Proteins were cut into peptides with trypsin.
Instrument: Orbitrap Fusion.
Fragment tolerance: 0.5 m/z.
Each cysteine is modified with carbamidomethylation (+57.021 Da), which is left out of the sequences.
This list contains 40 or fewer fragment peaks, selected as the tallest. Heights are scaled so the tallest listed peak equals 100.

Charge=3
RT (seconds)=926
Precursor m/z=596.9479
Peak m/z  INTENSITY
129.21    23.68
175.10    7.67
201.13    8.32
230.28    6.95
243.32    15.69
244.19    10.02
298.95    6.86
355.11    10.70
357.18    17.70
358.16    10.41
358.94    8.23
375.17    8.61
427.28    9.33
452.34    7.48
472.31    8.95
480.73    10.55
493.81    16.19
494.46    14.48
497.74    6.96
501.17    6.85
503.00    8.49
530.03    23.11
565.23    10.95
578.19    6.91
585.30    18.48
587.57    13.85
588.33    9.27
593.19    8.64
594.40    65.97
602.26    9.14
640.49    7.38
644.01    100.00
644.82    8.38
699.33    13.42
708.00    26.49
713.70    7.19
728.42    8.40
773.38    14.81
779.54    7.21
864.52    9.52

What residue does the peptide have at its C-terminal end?
R (arginine).

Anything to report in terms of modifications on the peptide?
No modifications to list.

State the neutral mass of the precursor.
1787.822 Da, from (m/z − 1.00728) × 3.

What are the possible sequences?
GGEMQVEAGGTSPAGERR
Certainty: very strong

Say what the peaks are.
644.01 y13^2+
594.40 y12^2+
708.00 y14^2+
530.03 y11^2+
585.30 b6-NH3 or y12-H2O^2+
357.18 b4-H2O
773.38 y15^2+
494.46 y10^2+
602.26 b6
472.31 y14^3+
375.17 b4
175.10 y1
578.19 y17^3+

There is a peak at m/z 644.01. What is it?
For m/z 644.01, the assignment is y13^2+: the last 13 residues (VEAGGTSPAGERR), charge 2+.

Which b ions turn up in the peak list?
b4 and b6.